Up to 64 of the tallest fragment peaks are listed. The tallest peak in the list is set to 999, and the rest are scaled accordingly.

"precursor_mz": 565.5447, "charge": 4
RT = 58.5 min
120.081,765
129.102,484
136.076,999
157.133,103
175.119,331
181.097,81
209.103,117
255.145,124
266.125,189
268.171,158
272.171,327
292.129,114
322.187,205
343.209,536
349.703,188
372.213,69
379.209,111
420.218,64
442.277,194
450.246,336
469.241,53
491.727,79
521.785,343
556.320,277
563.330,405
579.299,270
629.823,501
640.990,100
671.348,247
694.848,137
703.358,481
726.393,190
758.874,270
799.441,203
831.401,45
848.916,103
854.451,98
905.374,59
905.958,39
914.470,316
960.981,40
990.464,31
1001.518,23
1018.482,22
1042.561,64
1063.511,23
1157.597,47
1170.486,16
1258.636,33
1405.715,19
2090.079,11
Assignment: LAHQIYQFTDKDKDNVAPR
How sure: confident
Modified residues: none | Chemical formula: C100H155N29O31 | Mass error: +2.3 ppm
Fragment annotation:
175.12,y1
272.17,y2
343.21,y3
442.28,y4
556.32,y5
671.35,y6
799.44,y7
914.47,y8
1042.56,y9
521.79,y9 2+
1157.60,y10
579.30,y10 2+
1258.64,y11
629.82,y11 2+
420.22,y11 3+
1405.72,y12
703.36,y12 2+
469.24,y12 3+
848.92,y14 2+
322.19,b3
450.25,b4
563.33,b5
726.39,b6
854.45,b7
1001.52,b8
255.15,y2-NH3
694.85,y12-NH3 2+
758.87,y13-NH3 2+
960.98,y16-NH3 2+
157.13,a2
209.10,AH internal
266.13,HQ internal
292.13,YQ internal
379.21,HQI internal
120.08,imm(F)
136.08,imm(Y)

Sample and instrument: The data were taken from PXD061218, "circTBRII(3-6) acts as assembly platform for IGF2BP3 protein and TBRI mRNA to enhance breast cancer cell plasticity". Biological source: Homo sapiens. Sample details: strain: MDA-MB-231; material: cell lysate; extract: RNA pull-down with biotinylated antisense probe, on-bead tryptic digest. The protein sample was treated with trypsin for digestion. Mass spectrometer: Orbitrap Exploris 480. Fragmentation method: HCD.